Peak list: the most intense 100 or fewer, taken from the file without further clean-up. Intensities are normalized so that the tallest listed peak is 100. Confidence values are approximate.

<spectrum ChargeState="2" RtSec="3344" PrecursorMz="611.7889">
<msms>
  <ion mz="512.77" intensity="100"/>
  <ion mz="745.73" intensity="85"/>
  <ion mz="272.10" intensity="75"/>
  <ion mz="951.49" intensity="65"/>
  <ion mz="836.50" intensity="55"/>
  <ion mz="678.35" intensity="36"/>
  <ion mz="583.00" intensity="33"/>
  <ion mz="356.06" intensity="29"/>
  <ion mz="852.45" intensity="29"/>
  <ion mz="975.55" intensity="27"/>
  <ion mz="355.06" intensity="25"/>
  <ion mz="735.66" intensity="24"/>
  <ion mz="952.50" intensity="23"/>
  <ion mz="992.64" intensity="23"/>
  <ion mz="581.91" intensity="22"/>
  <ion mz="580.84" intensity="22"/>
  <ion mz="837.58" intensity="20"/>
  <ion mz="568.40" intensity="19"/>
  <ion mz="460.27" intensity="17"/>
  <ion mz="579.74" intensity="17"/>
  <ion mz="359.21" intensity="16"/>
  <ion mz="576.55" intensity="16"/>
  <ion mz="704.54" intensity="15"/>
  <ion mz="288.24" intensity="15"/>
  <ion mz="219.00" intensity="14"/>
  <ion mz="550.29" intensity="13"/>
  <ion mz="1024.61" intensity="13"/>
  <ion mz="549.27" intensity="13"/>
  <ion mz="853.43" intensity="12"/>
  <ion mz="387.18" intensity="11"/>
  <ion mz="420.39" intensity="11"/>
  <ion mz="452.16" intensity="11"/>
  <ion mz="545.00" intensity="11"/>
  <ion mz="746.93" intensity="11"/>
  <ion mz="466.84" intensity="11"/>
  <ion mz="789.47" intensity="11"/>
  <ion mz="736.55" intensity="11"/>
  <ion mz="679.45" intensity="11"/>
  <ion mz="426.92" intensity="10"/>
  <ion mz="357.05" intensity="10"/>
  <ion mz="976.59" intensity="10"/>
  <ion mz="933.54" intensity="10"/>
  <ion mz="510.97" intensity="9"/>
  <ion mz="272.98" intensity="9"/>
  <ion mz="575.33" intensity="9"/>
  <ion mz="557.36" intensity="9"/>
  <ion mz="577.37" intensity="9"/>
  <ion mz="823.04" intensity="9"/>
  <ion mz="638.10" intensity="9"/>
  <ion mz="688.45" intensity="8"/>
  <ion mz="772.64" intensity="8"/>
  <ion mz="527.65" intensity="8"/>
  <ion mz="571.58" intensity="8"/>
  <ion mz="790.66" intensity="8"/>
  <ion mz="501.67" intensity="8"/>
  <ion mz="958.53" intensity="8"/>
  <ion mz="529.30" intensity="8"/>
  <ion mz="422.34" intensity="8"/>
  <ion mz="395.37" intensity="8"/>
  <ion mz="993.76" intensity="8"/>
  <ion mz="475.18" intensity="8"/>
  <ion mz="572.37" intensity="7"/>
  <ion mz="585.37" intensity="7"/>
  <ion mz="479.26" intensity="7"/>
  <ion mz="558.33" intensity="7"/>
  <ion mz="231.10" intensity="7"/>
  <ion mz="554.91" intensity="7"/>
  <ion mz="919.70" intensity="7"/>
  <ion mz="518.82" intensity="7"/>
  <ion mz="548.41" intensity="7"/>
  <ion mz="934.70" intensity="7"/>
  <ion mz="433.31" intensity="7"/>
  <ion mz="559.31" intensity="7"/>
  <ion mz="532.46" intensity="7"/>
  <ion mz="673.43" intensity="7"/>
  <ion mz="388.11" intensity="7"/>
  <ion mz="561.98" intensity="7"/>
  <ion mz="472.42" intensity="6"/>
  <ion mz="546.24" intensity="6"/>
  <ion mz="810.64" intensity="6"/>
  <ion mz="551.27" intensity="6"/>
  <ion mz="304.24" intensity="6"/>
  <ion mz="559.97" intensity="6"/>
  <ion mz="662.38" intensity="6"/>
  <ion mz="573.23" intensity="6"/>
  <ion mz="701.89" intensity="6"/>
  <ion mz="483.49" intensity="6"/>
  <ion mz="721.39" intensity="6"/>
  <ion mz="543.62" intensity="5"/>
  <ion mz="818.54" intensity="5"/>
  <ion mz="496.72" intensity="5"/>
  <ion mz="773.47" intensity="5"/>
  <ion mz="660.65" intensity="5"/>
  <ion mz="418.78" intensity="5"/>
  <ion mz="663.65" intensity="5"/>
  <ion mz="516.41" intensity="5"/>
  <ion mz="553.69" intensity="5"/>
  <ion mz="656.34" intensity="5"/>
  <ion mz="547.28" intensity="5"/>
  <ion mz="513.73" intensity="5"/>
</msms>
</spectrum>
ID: TEGVTGQYDPR 0.99
Chemical formula: C51H79N15O20; Calculated mass: 1221.5626 Da; Error: +0.5 ppm; Backbone bonds with an ion: 6 of 10; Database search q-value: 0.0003; Observed mass: 1221.563 Da; Stretches of unproven order: T1-E2, T5-G6, Y8-D9, P10-R11
Interpreted peaks: 272.10 -> y2, 951.49 -> b9, 836.50 -> y7, 678.35 -> y5, 975.55 -> y9-NH3, 952.50 -> b9 iso1, 992.64 -> y9, 837.58 -> y7 iso1, 359.21 -> a4 or y6-H2O++, 288.24 -> b3, 550.29 -> y4, 387.18 -> y3 or b4, 679.45 -> y5 iso1, 976.59 -> y9-NH3 iso1, 933.54 -> b9-H2O, 993.76 -> y9 iso1, 934.70 -> b9-H2O iso1, 673.43 -> b7, 551.27 -> y4 iso1, 656.34 -> b7-NH3

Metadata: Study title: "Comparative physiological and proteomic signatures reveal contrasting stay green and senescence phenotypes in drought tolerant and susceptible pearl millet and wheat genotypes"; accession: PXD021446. The study's record names Triticum aestivum and [Pennisetum] glaucum subsp. monodii. SDS/phenol protein extraction, SDS-PAGE pre-fractionation, in-gel trypsin digestion; 1 µg peptides on EASY-Spray C18 50 cm column, 90 min gradient, nESI-MS/MS on LTQ Orbitrap Elite, top-20 CID data-dependent acquisition; NSAF label-free quantification. Recorded for this sample: extract: total protein, SDS-PAGE pre-fractionated, in-gel tryptic digest. Digestion enzyme: trypsin. The fragmentation method was CID, and the measurements were made on LTQ Orbitrap Elite. Expect fragment mass errors of up to 0.5 m/z.